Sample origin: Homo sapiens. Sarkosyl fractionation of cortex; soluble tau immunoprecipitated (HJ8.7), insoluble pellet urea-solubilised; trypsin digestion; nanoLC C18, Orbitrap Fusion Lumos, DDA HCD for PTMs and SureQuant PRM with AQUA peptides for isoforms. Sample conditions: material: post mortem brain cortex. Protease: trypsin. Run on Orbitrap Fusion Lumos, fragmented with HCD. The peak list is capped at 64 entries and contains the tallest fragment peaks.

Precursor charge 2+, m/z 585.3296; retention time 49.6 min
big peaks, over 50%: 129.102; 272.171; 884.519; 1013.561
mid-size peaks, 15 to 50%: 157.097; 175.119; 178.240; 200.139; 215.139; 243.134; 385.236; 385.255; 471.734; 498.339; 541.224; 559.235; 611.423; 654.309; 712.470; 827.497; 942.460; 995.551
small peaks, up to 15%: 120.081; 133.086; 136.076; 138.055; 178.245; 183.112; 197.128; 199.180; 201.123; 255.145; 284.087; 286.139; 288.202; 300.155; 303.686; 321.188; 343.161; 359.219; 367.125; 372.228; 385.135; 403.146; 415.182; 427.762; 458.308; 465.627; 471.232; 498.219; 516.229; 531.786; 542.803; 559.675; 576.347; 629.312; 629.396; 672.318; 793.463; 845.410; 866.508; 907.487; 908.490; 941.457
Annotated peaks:
a1	129.102
b1	157.097
y1	175.119
internal TL-H2O	197.128
internal TL	215.139
y2-NH3	255.145
y2	272.171
b2	286.139
b3	343.161
y3	385.255
internal EGDT	403.146
y4	498.339
b5-H2O	541.224
b5	559.235
y5	611.423
b6-H2O	654.309
b6	672.318
y6	712.470
y7	827.497
y8-H2O	866.508
y8	884.519
y9	1013.561
Call: [+43.0058]-LEGDTLIIPR - 0.90
Mods: carbamylation on the N-terminus
Explained intensity: 61%
Cleavages seen: 9 of 9
Taxon: Homo sapiens
Order not shown by the fragments: none